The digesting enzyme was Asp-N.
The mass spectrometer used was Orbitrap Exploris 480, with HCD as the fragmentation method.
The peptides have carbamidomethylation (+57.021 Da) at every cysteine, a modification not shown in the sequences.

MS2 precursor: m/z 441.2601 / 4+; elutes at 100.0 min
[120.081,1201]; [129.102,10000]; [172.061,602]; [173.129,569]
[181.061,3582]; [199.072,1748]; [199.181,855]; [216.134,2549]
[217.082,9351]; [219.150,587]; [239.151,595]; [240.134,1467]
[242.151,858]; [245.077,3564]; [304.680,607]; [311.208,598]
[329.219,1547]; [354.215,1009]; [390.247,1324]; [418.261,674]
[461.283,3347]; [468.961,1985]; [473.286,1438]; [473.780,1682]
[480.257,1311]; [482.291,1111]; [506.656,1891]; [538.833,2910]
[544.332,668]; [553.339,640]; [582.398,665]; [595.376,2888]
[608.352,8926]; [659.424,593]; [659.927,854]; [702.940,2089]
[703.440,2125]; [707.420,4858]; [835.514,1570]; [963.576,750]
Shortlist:
1. DELSKIIQKVFASRK, probability 99%
Precursor mass error: -2.0 ppm
Share of listed intensity explained: 84%
Stretches of unproven order: D1-E2, S13-K15
Explained peaks:
[120.081,1201] Imm-F; [129.102,10000] y1-H2O; [172.061,602] none; [173.129,569] none
[181.061,3582] none; [199.072,1748] none; [199.181,855] none; [216.134,2549] internal-SK
[217.082,9351] a2; [219.150,587] none; [239.151,595] none; [240.134,1467] none
[242.151,858] internal-IQ; [245.077,3564] b2; [304.680,607] y5^2+; [311.208,598] internal-LSK-H2O
[329.219,1547] internal-LSK; [354.215,1009] y6^2+; [390.247,1324] y3; [418.261,674] y7^2+
[461.283,3347] y4; [468.961,1985] y12^3+; [473.286,1438] y8-H2O^2+; [473.780,1682] y8-NH3^2+
[480.257,1311] none; [482.291,1111] y8^2+; [506.656,1891] y13^3+; [538.833,2910] y9^2+
[544.332,668] none; [553.339,640] none; [582.398,665] none; [595.376,2888] y10^2+
[608.352,8926] y5; [659.424,593] y11^2+; [659.927,854] y11^2+ isotope; [702.940,2089] y12^2+
[703.440,2125] y12^2+ isotope; [707.420,4858] y6; [835.514,1570] y7; [963.576,750] y8